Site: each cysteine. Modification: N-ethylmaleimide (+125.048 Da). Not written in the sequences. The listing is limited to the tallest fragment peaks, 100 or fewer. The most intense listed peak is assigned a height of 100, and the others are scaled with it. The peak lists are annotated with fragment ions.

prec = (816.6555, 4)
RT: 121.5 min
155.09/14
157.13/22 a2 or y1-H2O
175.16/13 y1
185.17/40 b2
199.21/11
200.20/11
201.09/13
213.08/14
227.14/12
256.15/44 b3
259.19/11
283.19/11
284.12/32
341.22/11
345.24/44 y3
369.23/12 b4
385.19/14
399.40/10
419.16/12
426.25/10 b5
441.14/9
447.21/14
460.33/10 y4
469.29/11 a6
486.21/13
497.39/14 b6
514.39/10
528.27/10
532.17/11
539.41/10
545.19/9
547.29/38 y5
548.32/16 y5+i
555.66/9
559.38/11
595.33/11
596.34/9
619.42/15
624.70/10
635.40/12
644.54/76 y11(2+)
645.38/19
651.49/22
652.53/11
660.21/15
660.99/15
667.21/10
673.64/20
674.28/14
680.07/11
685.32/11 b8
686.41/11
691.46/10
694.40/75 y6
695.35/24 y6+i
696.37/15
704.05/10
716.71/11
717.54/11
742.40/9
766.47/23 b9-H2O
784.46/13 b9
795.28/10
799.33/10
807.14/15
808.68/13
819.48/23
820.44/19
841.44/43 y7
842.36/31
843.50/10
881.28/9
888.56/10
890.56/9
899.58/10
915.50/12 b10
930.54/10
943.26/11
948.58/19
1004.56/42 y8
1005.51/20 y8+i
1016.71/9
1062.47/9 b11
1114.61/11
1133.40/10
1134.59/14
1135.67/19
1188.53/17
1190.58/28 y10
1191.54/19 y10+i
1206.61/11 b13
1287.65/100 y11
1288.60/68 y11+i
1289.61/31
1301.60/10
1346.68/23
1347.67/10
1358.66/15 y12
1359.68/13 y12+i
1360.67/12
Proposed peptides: {"ALALGASTVMM[Oxidation]GSLLAATTEAPGEYFFSDGIR": "85%", "ALALGASTVM[Oxidation]MGSLLAATTEAPGEYFFSDGIR": "15%"}
These differ only in where the modification sits.
Formula: C144H227N35O47S2; Intensity explained: 49%; Bond coverage: 20 of 31; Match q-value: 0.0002; Neutral mass: 3262.593 Da

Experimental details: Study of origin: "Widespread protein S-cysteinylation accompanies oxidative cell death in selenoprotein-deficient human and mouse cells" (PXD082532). The study's record names Homo sapiens and Mus musculus. Recorded for this sample: extract: in-gel tryptic digest. The protease used was trypsin. Peptides were fragmented with HCD and the spectra were recorded on Orbitrap Fusion Lumos. Fragment masses are of low resolution, good to about 0.5 m/z.